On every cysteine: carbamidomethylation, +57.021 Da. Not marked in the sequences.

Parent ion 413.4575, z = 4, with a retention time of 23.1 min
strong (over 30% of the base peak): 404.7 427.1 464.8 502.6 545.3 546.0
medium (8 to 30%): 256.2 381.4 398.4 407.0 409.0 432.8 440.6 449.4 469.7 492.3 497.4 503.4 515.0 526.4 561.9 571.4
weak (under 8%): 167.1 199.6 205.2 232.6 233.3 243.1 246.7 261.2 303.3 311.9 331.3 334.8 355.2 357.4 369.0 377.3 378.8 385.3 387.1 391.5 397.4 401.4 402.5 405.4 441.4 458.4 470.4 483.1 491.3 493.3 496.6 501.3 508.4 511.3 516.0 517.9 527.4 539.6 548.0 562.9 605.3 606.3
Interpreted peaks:
mz,ion
261.2,y2
398.4,y3
511.3,y4
449.4,y7++
515.0,y8++
427.1,y10+++
464.8,y11+++
492.3,b4-H2O
432.8,b7-H2O++
497.4,b8-H2O++
561.9,b9-H2O++
381.4,y9+++ or y3-NH3
409.0,prec-H2O++++
493.3,b4-H2O iso1
Match: QMIHIMQEELHNK, probability 0.99
Molecular formula: C70H115N21O21S2
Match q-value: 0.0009
Neutral mass: 1649.801 Da

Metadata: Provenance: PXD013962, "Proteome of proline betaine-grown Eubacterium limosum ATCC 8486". The sample analysed here came from Eubacterium limosum. Recorded for this sample: strain: ATCC 8486; material: cells; medium: defined medium with 50 mM proline betaine; treatment: growth substrate proline betaine. The proteins had been digested by trypsin. Instrument for these spectra: Orbitrap Fusion. Expect fragment mass errors of up to 0.5 m/z.